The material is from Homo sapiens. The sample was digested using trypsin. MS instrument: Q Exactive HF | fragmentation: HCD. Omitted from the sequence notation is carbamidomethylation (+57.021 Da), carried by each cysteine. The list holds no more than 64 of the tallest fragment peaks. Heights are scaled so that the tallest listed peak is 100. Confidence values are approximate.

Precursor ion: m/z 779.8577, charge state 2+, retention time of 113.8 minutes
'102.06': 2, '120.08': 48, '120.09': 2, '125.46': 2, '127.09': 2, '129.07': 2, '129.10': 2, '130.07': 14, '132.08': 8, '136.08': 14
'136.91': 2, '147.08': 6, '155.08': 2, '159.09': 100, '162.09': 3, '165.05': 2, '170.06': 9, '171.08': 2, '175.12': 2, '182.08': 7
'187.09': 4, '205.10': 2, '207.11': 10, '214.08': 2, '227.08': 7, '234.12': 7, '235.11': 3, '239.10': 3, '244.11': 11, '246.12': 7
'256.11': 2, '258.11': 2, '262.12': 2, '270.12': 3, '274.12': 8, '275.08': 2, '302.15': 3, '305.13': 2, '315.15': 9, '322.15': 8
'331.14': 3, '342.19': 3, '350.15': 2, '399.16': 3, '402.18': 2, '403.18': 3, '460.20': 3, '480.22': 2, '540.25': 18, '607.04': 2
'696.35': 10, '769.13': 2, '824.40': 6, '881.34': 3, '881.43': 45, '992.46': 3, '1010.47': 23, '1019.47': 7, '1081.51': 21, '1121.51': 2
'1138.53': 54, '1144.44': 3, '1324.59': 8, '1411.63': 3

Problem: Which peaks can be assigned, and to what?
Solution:
- 182.08: y1 +Y
- 239.10: y2 +G
- 540.25: y5 +PGF
- 696.35: y6 +R
- 824.40: y7 +Q
- 881.43: y8 +G
- 1010.47: y9 +E
- 1081.51: y10 +A
- 1138.53: y11 +G
- 1411.63: y13 +SW
- 235.11: b2 +FS
- 1019.47: b9
- 992.46: y9-18
- 1121.51: y11-17
- 403.18: b3-18
- 460.20: b4-18
- 207.11: a2
- 127.09: int PG-28
- 129.07: int GA
- 155.08: int PG
- 205.10: int GF
- 244.11: int WG
- 246.12: int SW-28
- 256.11: int SW-18
- 258.11: int GAE
- 262.12: int GFG
- 274.12: int SW
- 302.15: int PGF
- 315.15: int WGA
- 331.14: int SWG
- 342.19: int GQR
- 402.18: int SWGA
- 102.06: imm. E
- 120.08: imm. F
- 136.08: imm. Y
- 159.09: imm. W

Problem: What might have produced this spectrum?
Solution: FSWGAEGQRPGFGY
Certainty: near certain, 99%